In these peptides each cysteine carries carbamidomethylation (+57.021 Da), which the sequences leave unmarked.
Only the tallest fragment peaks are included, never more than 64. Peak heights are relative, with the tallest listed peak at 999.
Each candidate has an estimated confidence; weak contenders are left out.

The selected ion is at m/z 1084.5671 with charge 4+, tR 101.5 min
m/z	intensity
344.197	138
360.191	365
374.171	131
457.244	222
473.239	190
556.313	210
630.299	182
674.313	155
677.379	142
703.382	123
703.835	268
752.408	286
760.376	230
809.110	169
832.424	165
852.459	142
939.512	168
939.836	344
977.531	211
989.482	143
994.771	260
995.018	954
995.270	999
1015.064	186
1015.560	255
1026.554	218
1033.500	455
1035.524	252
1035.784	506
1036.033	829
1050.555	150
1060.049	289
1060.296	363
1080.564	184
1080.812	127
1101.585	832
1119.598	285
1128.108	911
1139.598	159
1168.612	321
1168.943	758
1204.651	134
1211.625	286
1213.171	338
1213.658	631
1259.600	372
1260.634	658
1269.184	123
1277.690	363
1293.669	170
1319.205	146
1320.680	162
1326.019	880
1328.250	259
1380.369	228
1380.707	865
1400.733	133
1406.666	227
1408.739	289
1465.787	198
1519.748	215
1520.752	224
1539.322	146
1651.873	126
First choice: VPYPVFESNPEFLYVEGLPEGIPFRSPTWFGIPRLER
Confidence: 85%
Formula: C208H300N48O54
Mass error: +4.3 ppm
Explained intensity: 65%
Cleavages seen: 15 of 36
Protein match: General transcription factor II-I (GTF2I, P78347)
Position in protein: 595-631
Taxon: Homo sapiens
Measured neutral mass: 4334.239 Da
Residues the ladder does not order: V1-P2, P10-E11, Y14-V15, G17-L18, P19-E20, G21-R37
Peak assignments: 1015.064 [y(17)++]; 1128.108 [y(19)++ +PE]; 752.408 [y(19)+++]; 1213.171 [y(21)++ +GL]; 809.110 [y(21)+++]; 1277.690 [y(22)++ +E]; 1408.739 [y(24)++ +YV]; 1651.873 [y(28)++]; 1101.585 [y(28)+++]; 1139.598 [y(29)+++ +N]; 1168.612 [y(30)+++ +S]; 1211.625 [y(31)+++ +E]; 1293.669 [y(33)+++ +VF]; 1326.019 [y(34)+++ +P]; 994.771 [y(34)++++]; 1380.369 [y(35)+++ +Y]; 360.191 [b(3) +VPY]; 457.244 [b(4) +P]; 556.313 [b(5) +V]; 703.382 [b(6) +F]; 832.424 [b(7) +E]; 1033.500 [b(9) +SN]; 1259.600 [b(11) +PE]; 1406.666 [b(12) +F]; 1519.748 [b(13) +L]; 677.379 [y(11)-H2O++]; 1119.598 [y(19)-NH3++]; 1204.651 [y(21)-NH3++]; 344.197 [internal-PVF]; 374.171 [internal-PEF]; 473.239 [internal-PVFE]; 674.313 [internal-PVFESN]; 995.018 [y(34)++++ isotope]; 995.270 [y(34)++++ 2nd isotope]; 1015.560 [y(17)++ isotope]; 1168.943 [y(30)+++ isotope]; 1380.707 [y(35)+++ isotope]; 1520.752 [b(13) isotope]

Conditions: The sample under study is from Homo sapiens. Experimental condition: strain: U2OS; treatment: untreated; time: 0 h; extract: His10-SUMO-2 conjugate purification (denaturing). The digesting enzyme was trypsin. MS2 fragmentation method: HCD.